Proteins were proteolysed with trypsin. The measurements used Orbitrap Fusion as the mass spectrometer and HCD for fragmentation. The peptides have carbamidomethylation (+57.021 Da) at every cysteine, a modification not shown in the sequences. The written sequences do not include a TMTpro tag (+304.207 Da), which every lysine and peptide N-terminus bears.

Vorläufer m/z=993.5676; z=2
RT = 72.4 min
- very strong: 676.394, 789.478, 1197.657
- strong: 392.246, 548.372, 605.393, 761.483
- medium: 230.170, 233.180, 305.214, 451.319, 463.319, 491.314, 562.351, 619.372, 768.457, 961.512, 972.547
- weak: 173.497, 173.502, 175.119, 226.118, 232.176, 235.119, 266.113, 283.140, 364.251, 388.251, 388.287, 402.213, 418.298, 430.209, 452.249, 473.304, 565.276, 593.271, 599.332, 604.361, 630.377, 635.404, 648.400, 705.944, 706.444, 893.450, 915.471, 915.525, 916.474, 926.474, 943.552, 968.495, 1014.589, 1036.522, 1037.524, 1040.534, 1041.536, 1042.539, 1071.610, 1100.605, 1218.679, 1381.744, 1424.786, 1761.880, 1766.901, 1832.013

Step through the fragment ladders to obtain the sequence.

The neutral mass calculated from the precursor m/z 993.5676 and charge 2+ is 1985.121 Da.

y series | from C-terminus | start H2O + H+ (19.018):
y1 451.319: +432.301 = K(+304.21)
y2 548.372: +97.053 = P
y3 605.393: +57.021 = G
y4 768.457: +163.064 = Y
y5 915.525: +147.068 = F
y6 972.547: +57.022 = G
y 1100.605: +128.058 = maybe Q, or A + G; order not shown
y 1197.657: +97.052 = P
y 1424.786: +227.129 = maybe A + R, or L/I + N, or Q + V; order not shown
From the final y ion to the full peptide (MH+): 561.34 = maybe A + W, or R + T, after taking off the terminal +304.21; order not shown

Start at 1.007 (a proton) and follow the b series from the N-terminus:
b1 392.246: +391.239 = S with the terminal +304.21
b2 491.314: +99.068 = V
b3 562.351: +71.037 = A
b4 619.372: +57.021 = G
b5 676.394: +57.022 = G
b6 789.478: +113.084 = L/I
b8 943.552: +154.074 = maybe G + P; order not shown
b9 1014.589: +71.037 = A
b10 1071.610: +57.021 = G
b11 1218.679: +147.069 = F
b12 1381.744: +163.065 = Y
Delta mass, final b ion to full peptide (MH+ minus water): 586.37 = residues not identified by this step

The complement of y 1100.605 lies 57.02 from b 943.552: G

The peptide comes out as SVAGGIPGAGFYGPK, calculated mass 1985.123 Da. Telling L from I takes more than these masses.

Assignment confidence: very strong
Annotated peaks: internal PGA (226.118), internal PGAG (283.140), tag ion (305.214), a1 (364.251), b1 (392.246), internal PGAGF (430.209), y1 (451.319), a2 (463.319), b2-H2O (473.304), b2 (491.314), y2 (548.372), b3 (562.351), internal PGAGFY (593.271), y9 2+ (599.332), y3 (605.393), b4 (619.372), a5 (648.400), b5 (676.394), a6 (761.483), y4 (768.457), b6 (789.478), y5 (915.525), b8 (943.552), y6 (972.547), b9 (1014.589), b10 (1071.610), y8 (1100.605), y9 (1197.657), b11 (1218.679), b12 (1381.744), y12 (1424.786)